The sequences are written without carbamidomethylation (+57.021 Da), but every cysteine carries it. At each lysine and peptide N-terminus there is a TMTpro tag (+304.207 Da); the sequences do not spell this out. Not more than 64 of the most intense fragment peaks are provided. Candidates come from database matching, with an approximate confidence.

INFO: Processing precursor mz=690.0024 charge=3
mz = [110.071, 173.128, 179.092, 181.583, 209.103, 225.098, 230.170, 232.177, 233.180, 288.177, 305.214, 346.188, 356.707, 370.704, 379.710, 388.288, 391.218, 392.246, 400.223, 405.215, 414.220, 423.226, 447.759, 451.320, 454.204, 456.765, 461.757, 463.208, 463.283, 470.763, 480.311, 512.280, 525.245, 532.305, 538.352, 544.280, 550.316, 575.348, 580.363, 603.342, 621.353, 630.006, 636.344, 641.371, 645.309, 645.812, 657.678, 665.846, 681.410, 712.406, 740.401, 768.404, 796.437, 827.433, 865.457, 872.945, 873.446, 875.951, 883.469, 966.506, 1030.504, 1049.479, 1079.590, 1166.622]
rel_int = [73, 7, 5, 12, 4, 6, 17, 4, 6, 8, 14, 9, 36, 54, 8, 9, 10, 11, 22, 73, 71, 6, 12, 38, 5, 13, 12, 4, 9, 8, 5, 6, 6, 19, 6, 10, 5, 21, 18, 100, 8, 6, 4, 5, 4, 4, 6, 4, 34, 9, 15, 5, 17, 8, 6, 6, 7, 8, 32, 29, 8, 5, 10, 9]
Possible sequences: {"SASAHS(ph)IM(ox)SDTEK": "highly likely, 85%", "SAS(ph)AHSIM(ox)SDTEK": "less likely, 10%"}
The peaks do not settle the modification site.
Mods: phosphorylation on S6 and oxidation on M8; Molecular formula: C70[13C]14H141N18[15N]4O33PS; Monoisotopic mass: 2066.9841 Da; Mass error: +0.6 ppm; Share of listed intensity explained: 62%; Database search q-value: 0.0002; From protein: Exported lipase 2 (PF3D7_1001600, Q8IK20); Position in protein: 313-325; Organism: Plasmodium falciparum; Measured neutral mass: 2066.985 Da; Residues the ladder does not order: none
Interpreted peaks, taking the likeliest candidate: 603.342: b4-H2O, 110.071: imm H, 414.220: b6-H3PO4++, 370.704: b5-H2O++, 451.320: y1, 681.410: y3, 883.469: y5, 966.506: y6-CH4SO, 532.305: b3-H2O, 580.363: y2, 796.437: y4, 740.401: b5-H2O, 305.214: tag ion, 392.246: b1, 544.280: b8-H3PO4++, 1079.590: y7-CH4SO, 463.283: b2, 379.710: b5++, 1030.504: y6, 827.433: b6-H3PO4, 621.353: b4, 470.763: b7-H3PO4++, 865.457: y5-H2O, 454.204: b6-H2O++, 550.316: b3, 645.812: b10-H3PO4++ iso1, 209.103: AH internal, 645.309: b10-H3PO4++, 463.208: b6++

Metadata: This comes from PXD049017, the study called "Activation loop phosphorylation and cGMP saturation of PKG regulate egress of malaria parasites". Species: Plasmodium falciparum 3D7. The sample: strain: 3D7; material: schizonts; treatment: compound 2 for 2 h then washout for 15 min; extract: phosphopeptides (SMOAC TiO2 and Fe-NTA), high pH reversed-phase fraction; tmt mix: PKG-GFP control, pkg T695A and pkg T695E lines (rapamycin treated), 3 biological x 2 technical replicates; fraction: 4. Digestion enzyme: trypsin. Instrument: Orbitrap Eclipse (fragmentation by HCD).